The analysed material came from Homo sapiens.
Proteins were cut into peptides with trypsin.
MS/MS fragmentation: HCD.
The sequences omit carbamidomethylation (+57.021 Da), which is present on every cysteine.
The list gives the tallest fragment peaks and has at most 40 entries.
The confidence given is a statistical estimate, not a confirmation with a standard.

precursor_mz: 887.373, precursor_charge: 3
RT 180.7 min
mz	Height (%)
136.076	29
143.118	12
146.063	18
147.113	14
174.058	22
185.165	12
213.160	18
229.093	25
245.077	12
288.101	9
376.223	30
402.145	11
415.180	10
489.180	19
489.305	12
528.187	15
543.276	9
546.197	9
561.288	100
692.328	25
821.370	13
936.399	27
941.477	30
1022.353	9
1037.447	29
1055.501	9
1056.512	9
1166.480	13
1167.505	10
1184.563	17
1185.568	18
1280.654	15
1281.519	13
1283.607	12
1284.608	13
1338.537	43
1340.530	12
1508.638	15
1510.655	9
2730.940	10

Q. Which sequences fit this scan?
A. (ac)-MNNSGYSDAGLGLGDETDEMPSTEK
Match probability: 99%

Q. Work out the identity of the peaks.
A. y1 = 147.113 | y5 = 561.288 | y6 = 692.328 | y7 = 821.370 | y8 = 936.399 | y9 = 1037.447 | y10 = 1166.480 | y11 = 1281.519 | y12 = 1338.537 | y14 = 1508.638 | b1 = 174.058 | b2 = 288.101 | b3 = 402.145 | b4 = 489.180 | b5 = 546.197 | y5-H2O = 543.276 | b5-H2O = 528.187 | b10-NH3 = 1022.353 | a1 = 146.063 | internal NN = 229.093 | internal DE = 245.077 | internal LGDE = 415.180 | Y immonium = 136.076

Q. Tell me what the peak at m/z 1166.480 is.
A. It is y10 at m/z 1166.480: the last 10 residues (ETDEMPSTEK), charge 1+.

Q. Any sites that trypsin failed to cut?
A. No missed cleavages.